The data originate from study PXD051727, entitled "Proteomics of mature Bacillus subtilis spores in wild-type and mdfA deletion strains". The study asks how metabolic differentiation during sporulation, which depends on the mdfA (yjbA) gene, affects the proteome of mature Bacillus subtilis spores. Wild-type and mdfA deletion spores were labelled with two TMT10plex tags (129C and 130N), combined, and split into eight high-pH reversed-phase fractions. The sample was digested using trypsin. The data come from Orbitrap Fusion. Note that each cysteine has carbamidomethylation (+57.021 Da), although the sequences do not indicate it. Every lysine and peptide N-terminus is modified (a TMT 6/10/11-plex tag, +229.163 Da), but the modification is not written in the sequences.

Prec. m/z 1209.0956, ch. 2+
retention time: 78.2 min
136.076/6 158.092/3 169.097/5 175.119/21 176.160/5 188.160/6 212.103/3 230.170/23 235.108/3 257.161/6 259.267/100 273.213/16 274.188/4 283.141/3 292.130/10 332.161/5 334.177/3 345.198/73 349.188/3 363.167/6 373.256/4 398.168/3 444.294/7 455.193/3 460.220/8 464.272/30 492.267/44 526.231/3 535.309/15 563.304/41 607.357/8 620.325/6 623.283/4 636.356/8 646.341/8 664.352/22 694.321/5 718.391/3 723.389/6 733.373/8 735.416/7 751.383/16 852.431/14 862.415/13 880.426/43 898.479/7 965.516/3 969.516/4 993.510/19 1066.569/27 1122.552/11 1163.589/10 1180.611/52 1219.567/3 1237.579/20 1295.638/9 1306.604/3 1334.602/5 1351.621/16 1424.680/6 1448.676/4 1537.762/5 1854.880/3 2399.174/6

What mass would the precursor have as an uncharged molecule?
Subtract 1.00728 from the m/z and multiply the result by 2: 2416.177 Da.

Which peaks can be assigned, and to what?
175.119 y1, 274.188 y2, 373.256 y3, 444.294 y4, 607.357 y5, 735.416 y6, 898.479 y7, 969.516 y8, 1066.569 y9, 1180.611 y10, 1295.638 y11, 1424.680 y12, 1537.762 y13, 1854.880 y16, 345.198 b1, 492.267 b2, 563.304 b3, 664.352 b4, 751.383 b5, 880.426 b6, 993.510 b7, 1122.552 b8, 1237.579 b9, 1351.621 b10, 1448.676 b11, 158.092 y1-NH3, 257.161 y2-NH3, 718.391 y6-NH3, 1163.589 y10-NH3, 646.341 b4-H2O, 733.373 b5-H2O, 862.415 b6-H2O, 1219.567 b9-H2O, 1334.602 b10-NH3, 464.272 a2, 535.309 a3, 636.356 a4, 723.389 a5, 852.431 a6, 965.516 a7, 169.097 internal PA, 212.103 internal NP, 235.108 internal AY, 283.141 internal NPA, 292.130 internal YQ, 332.161 internal PAY, 334.177 internal YAV, 363.167 internal AYQ, 398.168 internal DNPA, 455.193 internal YQY, 460.220 internal PAYQ, 526.231 internal AYQY, 623.283 internal PAYQY, 694.321 internal PAYQYA, 136.076 immonium Y, 230.170 intact tag

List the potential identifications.
1. DFATSELEDNPAYQYAVVR - very high, 99%

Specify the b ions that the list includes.
b1, b2, b3, b4, b5, b6, b7, b8, b9, b10 and b11.

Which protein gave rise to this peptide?
Glucose-6-phosphate isomerase (pgi, P80860), residues 239 to 257.

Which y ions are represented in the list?
y1, y2, y3, y4, y5, y6, y7, y8, y9, y10, y11, y12, y13 and y16.

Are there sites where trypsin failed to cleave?
None.